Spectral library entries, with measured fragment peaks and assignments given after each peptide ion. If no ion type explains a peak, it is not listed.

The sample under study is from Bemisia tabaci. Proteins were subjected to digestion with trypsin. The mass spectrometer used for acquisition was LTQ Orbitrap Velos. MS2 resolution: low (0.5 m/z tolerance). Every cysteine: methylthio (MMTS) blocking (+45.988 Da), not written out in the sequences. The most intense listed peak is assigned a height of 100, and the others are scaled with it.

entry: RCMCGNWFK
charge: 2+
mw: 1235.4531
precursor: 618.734
peaks:
  - [1091.30, 29, "b8 13C"]
  - [1090.21, 82, "b8"]
  - [944.19, 43, "b7 13C"]
  - [943.23, 100, "b7"]
  - [758.15, 19, "b6 13C"]
  - [757.25, 51, "b6"]
  - [594.41, 11, "y4"]
  - [586.16, 27, "b4"]
  - [569.31, 11, "b4-NH3"]
  - [480.39, 21, "y3"]
Probability correct: 95%

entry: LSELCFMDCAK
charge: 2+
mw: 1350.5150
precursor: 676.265
peaks:
  - [1239.35, 4, "y10 13C"]
  - [1238.28, 9, "y10"]
  - [1205.27, 3, "b10"]
  - [1152.26, 15, "y9 13C"]
  - [1151.24, 31, "y9"]
  - [1023.21, 15, "y8 13C"]
  - [1022.21, 42, "y8"]
  - [986.32, 2, "b8 13C"]
  - [985.26, 4, "b8"]
  - [910.20, 30, "y7 13C"]
  - [909.21, 100, "y7"]
  - [870.35, 7, "b7"]
  - [852.35, 4, "b7-H2O"]
  - [761.33, 15, "y6 13C"]
  - [760.30, 51, "y6"]
  - [740.46, 5, "b6 13C"]
  - [739.35, 11, "b6"]
  - [721.27, 3, "b6-H2O"]
  - [667.34, 42, "parent-H2O++"]
  - [619.71, 3, "y10++"]
  - [614.26, 5, "y5 13C"]
  - [613.20, 22, "y5"]
  - [592.23, 8, "b5"]
  - [576.31, 4, "y9++"]
  - [574.24, 5, "b5-H2O"]
  - [483.30, 3, "y4 13C"]
  - [482.25, 22, "y4"]
  - [455.33, 2, "y7++"]
  - [444.50, 3, "b4 13C"]
  - [443.41, 17, "b4"]
  - [330.38, 15, "b3"]
Probability correct: 99%

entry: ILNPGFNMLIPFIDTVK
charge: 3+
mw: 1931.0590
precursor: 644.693
peaks:
  - [1001.35, 22, "b9 13C"]
  - [1000.41, 37, "b9"]
  - [933.57, 6, "y8 13C"]
  - [932.55, 8, "y8"]
  - [888.46, 6, "b8 13C"]
  - [887.45, 13, "b8"]
  - [820.47, 56, "y7 13C"]
  - [819.47, 100, "y7"]
  - [756.49, 2, "b7"]
  - [576.41, 2, "y5 13C"]
  - [575.34, 7, "y5"]
  - [557.48, 54, "b10++"]
  - [500.99, 39, "b9++"]
  - [410.62, 94, "y7++"]
  - [227.25, 3, "b2"]
Probability correct: 99%

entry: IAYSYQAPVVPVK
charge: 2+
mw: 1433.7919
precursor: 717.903
peaks:
  - [1288.60, 5, "b12"]
  - [1250.46, 6, "y11"]
  - [1232.54, 7, "y11-H2O"]
  - [1093.39, 45, "b10 13C"]
  - [1092.39, 100, "b10"]
  - [1088.43, 7, "y10 13C"]
  - [1087.51, 22, "y10"]
  - [1074.41, 12, "b10-H2O"]
  - [1001.46, 8, "y9 13C"]
  - [1000.39, 21, "y9"]
  - [993.43, 8, "b9"]
  - [838.46, 14, "y8 13C"]
  - [837.43, 47, "y8"]
  - [798.38, 10, "b7 13C"]
  - [797.30, 27, "b7"]
  - [780.43, 6, "b7-H2O 13C"]
  - [779.36, 11, "b7-H2O"]
  - [639.40, 12, "y6 13C"]
  - [638.41, 67, "y6"]
  - [625.96, 48, "y11++"]
  - [598.37, 11, "b5"]
  - [580.18, 6, "b5-H2O"]
  - [570.31, 9, "a5"]
  - [500.96, 6, "y9++"]
  - [442.44, 12, "y4"]
Probability correct: 99%

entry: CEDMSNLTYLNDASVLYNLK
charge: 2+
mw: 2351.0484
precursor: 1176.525
peaks:
  - [1979.73, 11, "b17 13C"]
  - [1978.59, 22, "b17"]
  - [1816.63, 21, "b16 13C"]
  - [1815.68, 16, "b16"]
  - [1740.80, 9, "y15"]
  - [1703.50, 19, "b15 13C"]
  - [1702.44, 23, "b15"]
  - [1627.77, 17, "y14 13C"]
  - [1626.69, 14, "y14"]
  - [1603.41, 11, "b14"]
  - [1514.66, 57, "y13 13C"]
  - [1513.59, 78, "y13"]
  - [1413.57, 60, "y12 13C"]
  - [1412.56, 88, "y12"]
  - [1313.31, 8, "b11-NH3"]
  - [1250.55, 55, "y11 13C"]
  - [1249.56, 100, "y11"]
  - [1217.45, 9, "b10 13C"]
  - [1216.39, 23, "b10"]
  - [1199.33, 17, "b10-NH3"]
  - [1137.49, 43, "y10 13C"]
  - [1136.47, 90, "y10"]
  - [1104.12, 13, "b9 13C"]
  - [1103.16, 22, "b9"]
  - [1086.30, 27, "b9-NH3"]
  - [1085.16, 25, "b9-H2O"]
  - [1023.43, 18, "y9 13C"]
  - [1022.48, 24, "y9"]
  - [940.11, 17, "b8"]
  - [923.30, 14, "b8-NH3"]
  - [922.39, 8, "b8-H2O"]
  - [907.60, 13, "y8"]
  - [839.27, 10, "b7"]
  - [836.47, 11, "y7"]
  - [651.46, 9, "y5 13C"]
  - [650.38, 40, "y5"]
  - [537.24, 20, "y4"]
Probability correct: 90%

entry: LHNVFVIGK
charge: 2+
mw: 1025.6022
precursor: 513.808
peaks:
  - [880.42, 4, "b8"]
  - [824.38, 6, "b7 13C"]
  - [823.43, 12, "b7"]
  - [777.42, 28, "y7 13C"]
  - [776.43, 100, "y7"]
  - [759.46, 2, "y7-NH3"]
  - [711.38, 3, "b6 13C"]
  - [710.42, 11, "b6"]
  - [663.42, 3, "y6 13C"]
  - [662.39, 14, "y6"]
  - [611.26, 3, "b5"]
  - [564.42, 3, "y5 13C"]
  - [563.33, 11, "y5"]
  - [504.64, 26, "parent-H2O++"]
  - [464.39, 7, "b4"]
  - [457.55, 70, "y8++"]
  - [251.25, 41, "b2"]
  - [234.19, 10, "b2-NH3"]
  - [223.19, 5, "a2"]
  - [204.15, 5, "y2"]
Probability correct: 99%